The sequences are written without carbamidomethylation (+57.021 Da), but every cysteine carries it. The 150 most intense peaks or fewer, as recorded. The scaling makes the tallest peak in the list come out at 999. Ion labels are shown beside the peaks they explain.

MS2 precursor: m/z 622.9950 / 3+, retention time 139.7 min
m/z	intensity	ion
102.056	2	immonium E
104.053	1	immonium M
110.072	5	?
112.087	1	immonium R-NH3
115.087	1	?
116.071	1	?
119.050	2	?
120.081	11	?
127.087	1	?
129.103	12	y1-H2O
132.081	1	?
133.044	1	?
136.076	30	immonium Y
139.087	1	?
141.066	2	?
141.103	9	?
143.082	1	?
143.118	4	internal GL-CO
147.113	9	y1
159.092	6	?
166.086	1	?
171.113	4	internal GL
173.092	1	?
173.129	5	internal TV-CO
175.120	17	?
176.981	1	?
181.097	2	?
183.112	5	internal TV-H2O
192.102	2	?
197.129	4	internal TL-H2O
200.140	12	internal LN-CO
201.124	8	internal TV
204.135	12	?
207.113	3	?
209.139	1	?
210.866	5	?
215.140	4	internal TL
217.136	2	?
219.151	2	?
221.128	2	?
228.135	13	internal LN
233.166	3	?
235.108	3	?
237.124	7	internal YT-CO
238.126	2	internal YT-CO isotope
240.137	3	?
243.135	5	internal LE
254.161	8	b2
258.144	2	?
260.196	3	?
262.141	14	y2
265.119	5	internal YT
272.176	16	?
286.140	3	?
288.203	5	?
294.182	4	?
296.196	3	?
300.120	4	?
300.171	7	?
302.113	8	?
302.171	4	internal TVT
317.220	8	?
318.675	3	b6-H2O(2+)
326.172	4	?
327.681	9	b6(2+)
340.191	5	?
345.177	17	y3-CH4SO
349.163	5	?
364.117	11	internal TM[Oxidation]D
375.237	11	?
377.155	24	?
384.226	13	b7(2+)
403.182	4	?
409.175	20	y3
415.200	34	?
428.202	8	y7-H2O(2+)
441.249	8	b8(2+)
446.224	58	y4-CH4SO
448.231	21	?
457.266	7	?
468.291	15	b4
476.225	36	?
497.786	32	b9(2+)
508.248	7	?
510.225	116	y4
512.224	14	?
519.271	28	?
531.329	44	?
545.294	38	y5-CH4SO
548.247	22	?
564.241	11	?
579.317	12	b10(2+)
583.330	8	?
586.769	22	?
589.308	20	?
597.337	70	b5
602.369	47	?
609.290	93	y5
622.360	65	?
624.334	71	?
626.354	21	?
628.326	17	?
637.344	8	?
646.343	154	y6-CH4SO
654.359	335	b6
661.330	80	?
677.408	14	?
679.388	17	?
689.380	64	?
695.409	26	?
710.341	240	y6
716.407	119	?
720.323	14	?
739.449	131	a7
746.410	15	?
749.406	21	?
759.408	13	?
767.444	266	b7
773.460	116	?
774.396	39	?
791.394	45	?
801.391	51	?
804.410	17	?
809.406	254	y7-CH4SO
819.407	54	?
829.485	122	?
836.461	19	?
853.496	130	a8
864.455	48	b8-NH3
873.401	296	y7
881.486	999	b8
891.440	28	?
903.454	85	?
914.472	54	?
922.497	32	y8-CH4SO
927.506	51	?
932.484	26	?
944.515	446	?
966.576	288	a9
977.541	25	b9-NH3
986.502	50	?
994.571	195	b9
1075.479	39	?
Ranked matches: {"RPTLEGLNIYTVTM[Oxidation]DK": "99%"}
Elemental formula: C81H135N21O27S
Mass error: +4.0 ppm
Explained intensity: 63%
Bonds covered: 13 of 15
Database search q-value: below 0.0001
Species: Toxoplasma gondii
Measured neutral mass: 1865.963 Da
Residues whose order the peaks leave open: R1-P2, T3-L4

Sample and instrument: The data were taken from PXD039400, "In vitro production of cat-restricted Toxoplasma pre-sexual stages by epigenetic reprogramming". Organisms in this study: Homo sapiens and Toxoplasma gondii RH. The protease here was trypsin. MS instrument: Q Exactive HF.